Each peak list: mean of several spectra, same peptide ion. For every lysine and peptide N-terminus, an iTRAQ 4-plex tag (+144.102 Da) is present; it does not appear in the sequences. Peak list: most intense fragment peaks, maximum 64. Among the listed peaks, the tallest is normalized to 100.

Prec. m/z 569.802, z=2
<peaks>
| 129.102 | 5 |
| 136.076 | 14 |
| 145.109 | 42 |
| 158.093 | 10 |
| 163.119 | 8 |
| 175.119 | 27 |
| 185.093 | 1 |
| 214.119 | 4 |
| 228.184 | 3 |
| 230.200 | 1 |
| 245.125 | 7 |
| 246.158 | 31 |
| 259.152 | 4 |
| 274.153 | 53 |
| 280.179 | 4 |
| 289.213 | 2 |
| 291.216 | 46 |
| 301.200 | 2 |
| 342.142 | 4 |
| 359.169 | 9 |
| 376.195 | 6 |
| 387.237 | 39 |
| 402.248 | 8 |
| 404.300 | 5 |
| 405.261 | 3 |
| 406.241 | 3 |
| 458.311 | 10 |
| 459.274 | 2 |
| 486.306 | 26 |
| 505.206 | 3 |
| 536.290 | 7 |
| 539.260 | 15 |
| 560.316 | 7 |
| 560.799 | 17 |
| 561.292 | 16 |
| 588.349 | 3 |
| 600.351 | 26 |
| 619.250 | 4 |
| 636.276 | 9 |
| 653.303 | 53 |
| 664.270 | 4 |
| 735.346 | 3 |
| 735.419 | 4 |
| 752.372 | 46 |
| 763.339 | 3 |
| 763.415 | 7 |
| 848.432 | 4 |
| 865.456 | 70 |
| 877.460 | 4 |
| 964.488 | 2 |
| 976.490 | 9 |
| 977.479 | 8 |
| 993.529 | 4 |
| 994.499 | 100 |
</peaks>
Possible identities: {"ELVNYNSR": 0.99}
Molecular formula: C46[13C]3H79N14[15N]O16
Monoisotopic mass: 1137.5900 Da
Peaks accounted for:
- 136.076: Y immonium
- 145.109: tag ion
- 158.093: y1-NH3
- 175.119: y1
- 214.119: VN internal
- 245.125: y2-NH3
- 246.158: a1
- 274.153: b1
- 359.169: y3-NH3
- 376.195: y3
- 387.237: b2
- 458.311: a3
- 486.306: b3
- 539.260: y4
- 560.799: parent-H2O(2+)
- 561.292: parent-NH3(2+)
- 600.351: b4
- 636.276: y5-NH3
- 653.303: y5
- 735.346: y6-NH3
- 735.419: a5
- 752.372: y6
- 763.415: b5
- 848.432: y7-NH3
- 865.456: y7
- 877.460: b6
- 964.488: b7

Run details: The analysed material came from Plasmodium falciparum. Fragmented by HCD.